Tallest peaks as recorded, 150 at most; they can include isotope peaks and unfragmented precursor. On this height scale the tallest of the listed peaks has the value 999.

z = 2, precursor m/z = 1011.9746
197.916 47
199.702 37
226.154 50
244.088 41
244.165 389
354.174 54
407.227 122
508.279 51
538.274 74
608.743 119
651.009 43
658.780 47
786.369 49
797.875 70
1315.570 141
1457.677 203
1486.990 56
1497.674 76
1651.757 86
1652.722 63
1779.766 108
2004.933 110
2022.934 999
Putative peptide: [Carbamidomethyl]-NSIGHGYEDEGVTVTYPK (confidence 0.35)
Measured neutral mass: 2021.935 Da
Peak assignments: 226.154 y2-H2O, 244.165 y2, 354.174 b3-H2O, 407.227 y3, 508.279 y4, 608.743 b11++, 797.875 y14++, 1315.570 b12, 1457.677 y13, 1497.674 b14-H2O, 1651.757 y15, 1779.766 b16, 2022.934 precursor

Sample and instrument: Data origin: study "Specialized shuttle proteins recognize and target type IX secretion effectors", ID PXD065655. This sample is of Flavobacterium johnsoniae origin. The sample: strain: CJ1827 (streptomycin-resistant derivative of ATCC 17061); material: cell lysate; medium: Casitone Yeast Extract (CYE); extract: anti-GFP co-immunoprecipitation after DSSO cross-linking. Protease used: trypsin. Acquisition instrument: Q Exactive Plus. Processing: isotope clusters collapsed and converted to charge 1; other peaks left as measured.